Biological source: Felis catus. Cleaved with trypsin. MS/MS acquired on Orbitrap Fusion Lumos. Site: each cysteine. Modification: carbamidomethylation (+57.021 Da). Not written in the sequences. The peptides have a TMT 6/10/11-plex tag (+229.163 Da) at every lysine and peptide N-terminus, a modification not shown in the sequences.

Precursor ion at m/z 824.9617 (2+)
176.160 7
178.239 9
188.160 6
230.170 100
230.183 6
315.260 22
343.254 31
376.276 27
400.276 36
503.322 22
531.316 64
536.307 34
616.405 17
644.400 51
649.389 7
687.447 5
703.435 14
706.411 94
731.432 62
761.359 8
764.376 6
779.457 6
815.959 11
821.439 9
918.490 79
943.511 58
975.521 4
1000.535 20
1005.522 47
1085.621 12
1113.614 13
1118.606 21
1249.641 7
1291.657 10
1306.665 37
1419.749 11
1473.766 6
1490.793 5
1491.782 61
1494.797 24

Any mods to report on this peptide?
The answer is no.

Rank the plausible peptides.
LGMLSPDGICK 0.99

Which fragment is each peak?
mz,ion
230.170,intact tag
315.260,a(1)
343.254,b(1)
376.276,y(1)
400.276,b(2)
503.322,a(3)
531.316,b(3)
536.307,y(2)
616.405,a(4)
644.400,b(4)
649.389,y(3)
703.435,a(5)
706.411,y(4)
731.432,b(5)
815.959,precursor-H2O++
821.439,y(5)
918.490,y(6)
943.511,b(7)
1000.535,b(8)
1005.522,y(7)
1085.621,a(9)
1113.614,b(9)
1118.606,y(8)
1249.641,y(9)
1306.665,y(10)

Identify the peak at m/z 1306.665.
Peak at m/z 1306.665, assigned y(10): the last 10 residues (GMLSPDGICK), charge 1+.

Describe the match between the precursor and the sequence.
Theoretical m/z 824.9620; mass error -0.3 ppm.

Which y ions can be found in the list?
y1, y2, y3, y4, y5, y6, y7, y8, y9 and y10.